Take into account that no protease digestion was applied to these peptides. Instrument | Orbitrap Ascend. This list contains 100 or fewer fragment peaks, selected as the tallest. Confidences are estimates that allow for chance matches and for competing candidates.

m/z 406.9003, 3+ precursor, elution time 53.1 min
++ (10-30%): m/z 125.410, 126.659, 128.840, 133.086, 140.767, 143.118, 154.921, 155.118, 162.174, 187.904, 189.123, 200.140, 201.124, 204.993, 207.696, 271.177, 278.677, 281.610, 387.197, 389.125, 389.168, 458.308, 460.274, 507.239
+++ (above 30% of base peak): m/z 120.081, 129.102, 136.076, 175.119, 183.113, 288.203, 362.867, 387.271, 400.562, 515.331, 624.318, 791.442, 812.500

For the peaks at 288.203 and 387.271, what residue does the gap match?
Observed difference: 99.068. Matching residue: valine (V). Residue mass: 99.068.

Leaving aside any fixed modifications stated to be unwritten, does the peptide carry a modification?
Negative.

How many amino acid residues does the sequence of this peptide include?
Number of residues: 11.

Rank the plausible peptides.
EVAKFEGAVIR
Confidence: very high, 99%
Alternative assignments: n/a

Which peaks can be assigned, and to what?
y_1 +R (175.119) | y_2 +I (288.203) | y_3 +V (387.271) | y_4 +A (458.308) | y_5 +G (515.331) | y_7 +FE (791.442) | y_8++ +K (460.274) | y_2-NH3 (271.177) | a_2 (201.124) | int AK (200.140) | immonium F (120.081)

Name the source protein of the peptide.
Ribosome biogenesis protein BMS1 homolog (BMS1, Q14692), residues 1052 to 1062.

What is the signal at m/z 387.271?
The peak at m/z 387.271 belongs to y_3, i.e. the last 3 residues (VIR), charge 1+.

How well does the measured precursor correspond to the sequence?
Using the theoretical m/z of 406.8996, one obtains an error of +1.8 ppm.

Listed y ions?
y1, y2, y3, y4, y5, y7 and y8.